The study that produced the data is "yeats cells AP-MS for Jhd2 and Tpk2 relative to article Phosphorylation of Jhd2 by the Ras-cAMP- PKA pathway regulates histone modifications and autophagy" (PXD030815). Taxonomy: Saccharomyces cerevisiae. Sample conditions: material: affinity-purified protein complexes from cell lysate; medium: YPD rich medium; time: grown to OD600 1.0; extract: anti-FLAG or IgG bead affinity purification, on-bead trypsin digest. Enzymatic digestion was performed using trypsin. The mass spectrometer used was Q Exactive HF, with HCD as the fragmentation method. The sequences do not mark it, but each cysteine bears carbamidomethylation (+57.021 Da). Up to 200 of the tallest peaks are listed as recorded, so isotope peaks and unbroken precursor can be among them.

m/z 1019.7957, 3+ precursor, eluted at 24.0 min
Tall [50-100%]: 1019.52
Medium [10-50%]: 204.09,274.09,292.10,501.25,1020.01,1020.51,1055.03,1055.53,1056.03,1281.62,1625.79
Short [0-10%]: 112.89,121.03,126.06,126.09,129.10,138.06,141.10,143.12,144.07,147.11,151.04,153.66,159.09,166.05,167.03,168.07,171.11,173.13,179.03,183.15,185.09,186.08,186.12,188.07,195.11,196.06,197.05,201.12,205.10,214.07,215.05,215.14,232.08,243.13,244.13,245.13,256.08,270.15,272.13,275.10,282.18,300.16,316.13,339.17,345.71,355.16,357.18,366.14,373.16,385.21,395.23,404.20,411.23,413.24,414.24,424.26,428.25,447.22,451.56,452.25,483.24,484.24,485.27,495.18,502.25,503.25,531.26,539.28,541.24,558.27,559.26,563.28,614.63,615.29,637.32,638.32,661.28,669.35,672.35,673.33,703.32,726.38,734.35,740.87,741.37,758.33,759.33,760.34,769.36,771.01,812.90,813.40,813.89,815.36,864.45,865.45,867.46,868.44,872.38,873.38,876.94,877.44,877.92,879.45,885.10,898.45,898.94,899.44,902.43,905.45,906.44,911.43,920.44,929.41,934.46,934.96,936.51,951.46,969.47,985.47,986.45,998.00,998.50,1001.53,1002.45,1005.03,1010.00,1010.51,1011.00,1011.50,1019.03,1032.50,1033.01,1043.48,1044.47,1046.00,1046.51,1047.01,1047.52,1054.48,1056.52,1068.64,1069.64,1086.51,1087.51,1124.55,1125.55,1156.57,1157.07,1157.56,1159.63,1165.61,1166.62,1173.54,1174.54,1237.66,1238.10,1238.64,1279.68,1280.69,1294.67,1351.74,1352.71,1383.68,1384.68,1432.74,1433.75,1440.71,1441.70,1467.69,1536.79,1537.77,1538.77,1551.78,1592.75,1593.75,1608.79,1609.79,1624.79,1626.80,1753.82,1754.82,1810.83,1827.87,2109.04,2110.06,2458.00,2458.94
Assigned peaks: -
ID: no reliable match
Measured neutral mass: 3056.365 Da